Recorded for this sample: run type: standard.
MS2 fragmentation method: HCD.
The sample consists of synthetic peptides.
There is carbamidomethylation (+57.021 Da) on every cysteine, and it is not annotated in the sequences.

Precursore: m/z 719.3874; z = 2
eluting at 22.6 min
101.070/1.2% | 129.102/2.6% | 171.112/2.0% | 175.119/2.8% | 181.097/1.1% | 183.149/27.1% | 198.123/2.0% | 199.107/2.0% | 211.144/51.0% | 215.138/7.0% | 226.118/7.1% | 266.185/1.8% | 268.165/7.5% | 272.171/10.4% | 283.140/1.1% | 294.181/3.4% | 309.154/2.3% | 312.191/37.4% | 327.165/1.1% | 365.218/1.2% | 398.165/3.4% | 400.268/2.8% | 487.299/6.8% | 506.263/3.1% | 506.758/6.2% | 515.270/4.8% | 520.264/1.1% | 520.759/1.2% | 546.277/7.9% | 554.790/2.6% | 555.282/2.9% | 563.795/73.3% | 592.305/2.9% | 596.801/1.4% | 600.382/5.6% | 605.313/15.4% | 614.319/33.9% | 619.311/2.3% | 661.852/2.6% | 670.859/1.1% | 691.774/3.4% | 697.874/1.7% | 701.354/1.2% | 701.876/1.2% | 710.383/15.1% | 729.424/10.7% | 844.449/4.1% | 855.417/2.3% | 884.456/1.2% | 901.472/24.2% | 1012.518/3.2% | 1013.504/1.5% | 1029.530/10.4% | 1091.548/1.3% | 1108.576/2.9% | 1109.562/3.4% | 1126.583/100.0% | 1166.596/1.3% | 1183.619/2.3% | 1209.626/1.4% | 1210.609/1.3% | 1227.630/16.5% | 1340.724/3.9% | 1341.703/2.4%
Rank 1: PLTPQGDELSKPR (0.99)
PTMs: none
Precursor error: -1.5 ppm
Share of listed intensity explained: 91%
Precursor neutral mass: 1436.760 Da
Residues the ladder does not order: none
Peak assignments:
m/z 175.12: y1+
m/z 272.17: y2+
m/z 400.27: y3+
m/z 487.30: y4+
m/z 600.38: y5+
m/z 729.42: y6+
m/z 365.22: y6++
m/z 844.45: y7+
m/z 901.47: y8+
m/z 1029.53: y9+
m/z 515.27: y9++
m/z 1126.58: y10+
m/z 563.80: y10++
m/z 1227.63: y11+
m/z 614.32: y11++
m/z 1340.72: y12+
m/z 670.86: y12++
m/z 211.14: b2+
m/z 312.19: b3+
m/z 1166.60: b11+
m/z 506.26: y9-H2O++
m/z 506.76: y9-NH3++
m/z 1108.58: y10-H2O+
m/z 1109.56: y10-NH3+
m/z 554.79: y10-H2O++
m/z 555.28: y10-NH3++
m/z 1209.63: y11-H2O+
m/z 1210.61: y11-NH3+
m/z 605.31: y11-H2O++
m/z 661.85: y12-H2O++
m/z 294.18: b3-H2O+
m/z 183.15: a2+
m/z 710.38: precursor-H2O++
m/z 171.11: internal TP-CO
m/z 181.10: internal TP-H2O
m/z 198.12: internal PQ-CO
m/z 199.11: internal TP
m/z 215.14: internal LT
m/z 226.12: internal PQ
m/z 283.14: internal PQG
m/z 309.15: internal TPQ-H2O
m/z 327.17: internal TPQ
m/z 398.17: internal PQGD
m/z 101.07: imm Q